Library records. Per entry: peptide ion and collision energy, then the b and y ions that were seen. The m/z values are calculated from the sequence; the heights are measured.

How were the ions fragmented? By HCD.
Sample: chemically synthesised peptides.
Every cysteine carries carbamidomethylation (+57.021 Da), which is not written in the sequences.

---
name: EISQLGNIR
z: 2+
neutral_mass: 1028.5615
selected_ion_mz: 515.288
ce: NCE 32
peak_list:
  - {mz: 175.119, rel_int: 20, assignment: "y1"}
  - {mz: 243.134, rel_int: 17, assignment: "b2"}
  - {mz: 288.203, rel_int: 8, assignment: "y2"}
  - {mz: 394.225, rel_int: 2, assignment: "y7^2"}
  - {mz: 402.246, rel_int: 3, assignment: "y3"}
  - {mz: 458.225, rel_int: 4, assignment: "b4"}
  - {mz: 459.267, rel_int: 82, assignment: "y4"}
  - {mz: 571.309, rel_int: 18, assignment: "b5"}
  - {mz: 572.352, rel_int: 53, assignment: "y5"}
  - {mz: 700.410, rel_int: 16, assignment: "y6"}
  - {mz: 787.442, rel_int: 100, assignment: "y7"}

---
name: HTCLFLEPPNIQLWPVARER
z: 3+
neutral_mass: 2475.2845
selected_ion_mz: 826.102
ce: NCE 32
peak_list:
  - {mz: 175.119, rel_int: 9, assignment: "y1"}
  - {mz: 239.114, rel_int: 28, assignment: "b2"}
  - {mz: 399.145, rel_int: 2, assignment: "b3"}
  - {mz: 512.229, rel_int: 6, assignment: "b4"}
  - {mz: 577.825, rel_int: 1, assignment: "y9^2"}
  - {mz: 659.297, rel_int: 6, assignment: "b5"}
  - {mz: 727.421, rel_int: 8, assignment: "y6"}
  - {mz: 739.915, rel_int: 5, assignment: "y12^2"}
  - {mz: 772.381, rel_int: 4, assignment: "b6"}
  - {mz: 788.441, rel_int: 100, assignment: "y13^2"}
  - {mz: 852.963, rel_int: 14, assignment: "y14^2"}
  - {mz: 901.424, rel_int: 12, assignment: "b7"}
  - {mz: 909.505, rel_int: 19, assignment: "y15^2"}
  - {mz: 913.500, rel_int: 2, assignment: "y7"}
  - {mz: 983.039, rel_int: 34, assignment: "y16^2"}
  - {mz: 1039.581, rel_int: 23, assignment: "y17^2"}
  - {mz: 1119.596, rel_int: 51, assignment: "y18^2"}
  - {mz: 1170.120, rel_int: 24, assignment: "y19^2"}
  - {mz: 1575.875, rel_int: 2, assignment: "y13"}

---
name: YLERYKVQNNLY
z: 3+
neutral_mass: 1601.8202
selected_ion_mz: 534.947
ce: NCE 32
peak_list:
  - {mz: 182.081, rel_int: 100, assignment: "y1"}
  - {mz: 277.155, rel_int: 12, assignment: "b2"}
  - {mz: 295.165, rel_int: 7, assignment: "y2"}
  - {mz: 427.232, rel_int: 2, assignment: "b6^2"}
  - {mz: 476.766, rel_int: 4, assignment: "b7^2"}
  - {mz: 540.795, rel_int: 7, assignment: "b8^2"}
  - {mz: 562.298, rel_int: 13, assignment: "b4"}
  - {mz: 597.817, rel_int: 19, assignment: "b9^2"}
  - {mz: 599.322, rel_int: 5, assignment: "y9^2"}
  - {mz: 654.838, rel_int: 50, assignment: "b10^2"}
  - {mz: 663.844, rel_int: 2, assignment: "y10^2"}
  - {mz: 711.380, rel_int: 10, assignment: "b11^2"}
  - {mz: 725.362, rel_int: 15, assignment: "b5"}
  - {mz: 853.457, rel_int: 12, assignment: "b6"}
  - {mz: 952.525, rel_int: 10, assignment: "b7"}
  - {mz: 1080.584, rel_int: 6, assignment: "b8"}
  - {mz: 1194.627, rel_int: 2, assignment: "b9"}

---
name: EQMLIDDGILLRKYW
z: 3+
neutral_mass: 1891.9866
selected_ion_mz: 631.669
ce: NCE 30
peak_list:
  - {mz: 205.097, rel_int: 58, assignment: "y1"}
  - {mz: 258.108, rel_int: 35, assignment: "b2"}
  - {mz: 368.160, rel_int: 15, assignment: "y2"}
  - {mz: 389.149, rel_int: 9, assignment: "b3"}
  - {mz: 439.766, rel_int: 5, assignment: "y6^2"}
  - {mz: 496.255, rel_int: 5, assignment: "y3"}
  - {mz: 502.233, rel_int: 4, assignment: "b4"}
  - {mz: 524.819, rel_int: 29, assignment: "y8^2"}
  - {mz: 582.332, rel_int: 26, assignment: "y9^2"}
  - {mz: 615.317, rel_int: 3, assignment: "b5"}
  - {mz: 639.846, rel_int: 82, assignment: "y10^2"}
  - {mz: 652.357, rel_int: 10, assignment: "y4"}
  - {mz: 696.388, rel_int: 100, assignment: "y11^2"}
  - {mz: 752.930, rel_int: 51, assignment: "y12^2"}
  - {mz: 765.441, rel_int: 10, assignment: "y5"}
  - {mz: 818.450, rel_int: 38, assignment: "y13^2"}
  - {mz: 878.525, rel_int: 19, assignment: "y6"}
  - {mz: 991.609, rel_int: 2, assignment: "y7"}
  - {mz: 1048.630, rel_int: 8, assignment: "y8"}
  - {mz: 1163.657, rel_int: 5, assignment: "y9"}
  - {mz: 1278.684, rel_int: 10, assignment: "y10"}
  - {mz: 1391.768, rel_int: 3, assignment: "y11"}

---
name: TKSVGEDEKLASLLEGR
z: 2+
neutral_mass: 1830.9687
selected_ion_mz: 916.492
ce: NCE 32
peak_list:
  - {mz: 175.119, rel_int: 8, assignment: "y1"}
  - {mz: 230.150, rel_int: 32, assignment: "b2"}
  - {mz: 232.140, rel_int: 32, assignment: "y2"}
  - {mz: 317.182, rel_int: 18, assignment: "b3"}
  - {mz: 361.183, rel_int: 11, assignment: "y3"}
  - {mz: 416.250, rel_int: 12, assignment: "b4"}
  - {mz: 473.272, rel_int: 3, assignment: "b5"}
  - {mz: 474.267, rel_int: 14, assignment: "y4"}
  - {mz: 493.803, rel_int: 2, assignment: "y9^2"}
  - {mz: 558.325, rel_int: 2, assignment: "y10^2"}
  - {mz: 587.351, rel_int: 11, assignment: "y5"}
  - {mz: 602.314, rel_int: 8, assignment: "b6"}
  - {mz: 615.838, rel_int: 3, assignment: "y11^2"}
  - {mz: 674.383, rel_int: 30, assignment: "y6"}
  - {mz: 680.359, rel_int: 3, assignment: "y12^2"}
  - {mz: 708.870, rel_int: 24, assignment: "y13^2"}
  - {mz: 717.341, rel_int: 15, assignment: "b7"}
  - {mz: 745.420, rel_int: 56, assignment: "y7"}
  - {mz: 758.404, rel_int: 29, assignment: "y14^2"}
  - {mz: 801.920, rel_int: 100, assignment: "y15^2"}
  - {mz: 846.384, rel_int: 7, assignment: "b8"}
  - {mz: 858.504, rel_int: 51, assignment: "y8"}
  - {mz: 865.968, rel_int: 17, assignment: "y16^2"}
  - {mz: 974.479, rel_int: 10, assignment: "b9"}
  - {mz: 986.599, rel_int: 32, assignment: "y9"}
  - {mz: 1087.563, rel_int: 7, assignment: "b10"}
  - {mz: 1115.642, rel_int: 40, assignment: "y10"}
  - {mz: 1158.600, rel_int: 7, assignment: "b11"}
  - {mz: 1230.669, rel_int: 36, assignment: "y11"}
  - {mz: 1245.632, rel_int: 3, assignment: "b12"}
  - {mz: 1358.716, rel_int: 3, assignment: "b13"}
  - {mz: 1359.711, rel_int: 19, assignment: "y12"}
  - {mz: 1416.733, rel_int: 76, assignment: "y13"}
  - {mz: 1471.800, rel_int: 3, assignment: "b14"}
  - {mz: 1515.801, rel_int: 18, assignment: "y14"}
  - {mz: 1600.843, rel_int: 5, assignment: "b15"}
  - {mz: 1602.833, rel_int: 30, assignment: "y15"}

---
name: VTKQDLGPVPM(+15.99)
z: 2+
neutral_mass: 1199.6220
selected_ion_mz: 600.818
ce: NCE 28
peak_list:
  - {mz: 166.053, rel_int: 4, assignment: "y1"}
  - {mz: 201.123, rel_int: 1, assignment: "b2"}
  - {mz: 263.106, rel_int: 100, assignment: "y2"}
  - {mz: 457.277, rel_int: 1, assignment: "b4"}
  - {mz: 516.249, rel_int: 3, assignment: "y5"}
  - {mz: 572.304, rel_int: 1, assignment: "b5"}
  - {mz: 685.388, rel_int: 3, assignment: "b6"}
  - {mz: 742.409, rel_int: 2, assignment: "b7"}
  - {mz: 839.462, rel_int: 2, assignment: "b8"}
  - {mz: 938.531, rel_int: 18, assignment: "b9"}
  - {mz: 1000.513, rel_int: 1, assignment: "y9"}

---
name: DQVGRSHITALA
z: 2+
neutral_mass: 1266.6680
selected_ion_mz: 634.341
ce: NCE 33
peak_list:
  - {mz: 203.139, rel_int: 27, assignment: "y2"}
  - {mz: 244.093, rel_int: 43, assignment: "b2"}
  - {mz: 274.176, rel_int: 2, assignment: "y3"}
  - {mz: 343.161, rel_int: 4, assignment: "b3"}
  - {mz: 375.224, rel_int: 3, assignment: "y4"}
  - {mz: 390.691, rel_int: 82, assignment: "b7^2"}
  - {mz: 447.233, rel_int: 45, assignment: "b8^2"}
  - {mz: 497.757, rel_int: 87, assignment: "b9^2"}
  - {mz: 533.275, rel_int: 100, assignment: "b10^2"}
  - {mz: 556.284, rel_int: 3, assignment: "b5"}
  - {mz: 589.817, rel_int: 11, assignment: "b11^2"}
  - {mz: 643.316, rel_int: 3, assignment: "b6"}
  - {mz: 780.375, rel_int: 39, assignment: "b7"}
  - {mz: 893.459, rel_int: 10, assignment: "b8"}
  - {mz: 925.521, rel_int: 6, assignment: "y9"}
  - {mz: 994.506, rel_int: 2, assignment: "b9"}
  - {mz: 1024.590, rel_int: 3, assignment: "y10"}
  - {mz: 1065.544, rel_int: 6, assignment: "b10"}

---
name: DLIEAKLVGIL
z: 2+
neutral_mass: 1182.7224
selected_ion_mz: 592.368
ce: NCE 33
peak_list:
  - {mz: 132.102, rel_int: 56, assignment: "y1"}
  - {mz: 229.118, rel_int: 100, assignment: "b2"}
  - {mz: 245.186, rel_int: 11, assignment: "y2"}
  - {mz: 302.207, rel_int: 4, assignment: "y3"}
  - {mz: 342.202, rel_int: 24, assignment: "b3"}
  - {mz: 401.276, rel_int: 3, assignment: "y4"}
  - {mz: 471.245, rel_int: 15, assignment: "b4"}
  - {mz: 478.313, rel_int: 2, assignment: "y9^2"}
  - {mz: 514.360, rel_int: 3, assignment: "y5"}
  - {mz: 542.282, rel_int: 15, assignment: "b5"}
  - {mz: 642.455, rel_int: 12, assignment: "y6"}
  - {mz: 670.377, rel_int: 5, assignment: "b6"}
  - {mz: 713.492, rel_int: 26, assignment: "y7"}
  - {mz: 783.461, rel_int: 17, assignment: "b7"}
  - {mz: 842.535, rel_int: 36, assignment: "y8"}
  - {mz: 882.529, rel_int: 8, assignment: "b8"}
  - {mz: 939.551, rel_int: 30, assignment: "b9"}
  - {mz: 955.619, rel_int: 11, assignment: "y9"}
  - {mz: 1052.635, rel_int: 4, assignment: "b10"}

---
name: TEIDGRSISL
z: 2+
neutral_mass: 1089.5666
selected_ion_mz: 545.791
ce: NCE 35
peak_list:
  - {mz: 132.102, rel_int: 13, assignment: "y1"}
  - {mz: 219.134, rel_int: 20, assignment: "y2"}
  - {mz: 231.098, rel_int: 75, assignment: "b2"}
  - {mz: 344.182, rel_int: 1, assignment: "b3"}
  - {mz: 575.351, rel_int: 2, assignment: "y5"}
  - {mz: 632.373, rel_int: 60, assignment: "y6"}
  - {mz: 672.331, rel_int: 2, assignment: "b6"}
  - {mz: 747.400, rel_int: 92, assignment: "y7"}
  - {mz: 759.363, rel_int: 8, assignment: "b7"}
  - {mz: 860.484, rel_int: 100, assignment: "y8"}
  - {mz: 872.447, rel_int: 6, assignment: "b8"}
  - {mz: 959.479, rel_int: 3, assignment: "b9"}
  - {mz: 989.526, rel_int: 7, assignment: "y9"}

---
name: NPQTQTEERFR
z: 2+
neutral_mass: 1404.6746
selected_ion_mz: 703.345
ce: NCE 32
peak_list:
  - {mz: 175.119, rel_int: 28, assignment: "y1"}
  - {mz: 212.103, rel_int: 10, assignment: "b2"}
  - {mz: 322.187, rel_int: 12, assignment: "y2"}
  - {mz: 340.162, rel_int: 25, assignment: "b3"}
  - {mz: 441.209, rel_int: 11, assignment: "b4"}
  - {mz: 478.288, rel_int: 25, assignment: "y3"}
  - {mz: 533.767, rel_int: 10, assignment: "y8^2"}
  - {mz: 597.797, rel_int: 29, assignment: "y9^2"}
  - {mz: 607.331, rel_int: 23, assignment: "y4"}
  - {mz: 646.323, rel_int: 100, assignment: "y10^2"}
  - {mz: 736.374, rel_int: 5, assignment: "y5"}
  - {mz: 837.421, rel_int: 12, assignment: "y6"}
  - {mz: 928.401, rel_int: 5, assignment: "b8"}
  - {mz: 965.480, rel_int: 10, assignment: "y7"}
  - {mz: 1066.528, rel_int: 19, assignment: "y8"}
  - {mz: 1084.502, rel_int: 8, assignment: "b9"}
  - {mz: 1194.586, rel_int: 7, assignment: "y9"}
  - {mz: 1231.570, rel_int: 11, assignment: "b10"}

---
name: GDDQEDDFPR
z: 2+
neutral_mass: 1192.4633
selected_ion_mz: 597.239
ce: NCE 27
peak_list:
  - {mz: 173.056, rel_int: 18, assignment: "b2"}
  - {mz: 175.119, rel_int: 11, assignment: "y1"}
  - {mz: 272.172, rel_int: 69, assignment: "y2"}
  - {mz: 288.083, rel_int: 21, assignment: "b3"}
  - {mz: 416.141, rel_int: 13, assignment: "b4"}
  - {mz: 419.240, rel_int: 37, assignment: "y3"}
  - {mz: 453.701, rel_int: 6, assignment: "y7^2"}
  - {mz: 511.215, rel_int: 11, assignment: "y8^2"}
  - {mz: 534.267, rel_int: 29, assignment: "y4"}
  - {mz: 545.184, rel_int: 8, assignment: "b5"}
  - {mz: 649.294, rel_int: 74, assignment: "y5"}
  - {mz: 660.211, rel_int: 2, assignment: "b6"}
  - {mz: 775.238, rel_int: 2, assignment: "b7"}
  - {mz: 778.337, rel_int: 100, assignment: "y6"}
  - {mz: 906.395, rel_int: 18, assignment: "y7"}
  - {mz: 922.306, rel_int: 6, assignment: "b8"}
  - {mz: 1021.422, rel_int: 16, assignment: "y8"}

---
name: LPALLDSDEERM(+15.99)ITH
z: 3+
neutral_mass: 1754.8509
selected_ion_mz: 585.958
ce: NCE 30
peak_list:
  - {mz: 156.077, rel_int: 64, assignment: "y1"}
  - {mz: 211.144, rel_int: 30, assignment: "b2"}
  - {mz: 257.124, rel_int: 16, assignment: "y2"}
  - {mz: 282.181, rel_int: 59, assignment: "b3"}
  - {mz: 395.265, rel_int: 20, assignment: "b4"}
  - {mz: 401.697, rel_int: 7, assignment: "y6^2"}
  - {mz: 466.219, rel_int: 11, assignment: "y7^2"}
  - {mz: 567.248, rel_int: 32, assignment: "y9^2"}
  - {mz: 624.762, rel_int: 45, assignment: "y10^2"}
  - {mz: 681.304, rel_int: 80, assignment: "y11^2"}
  - {mz: 693.832, rel_int: 5, assignment: "b12^2"}
  - {mz: 737.846, rel_int: 75, assignment: "y12^2"}
  - {mz: 773.364, rel_int: 100, assignment: "y13^2"}
  - {mz: 821.891, rel_int: 39, assignment: "y14^2"}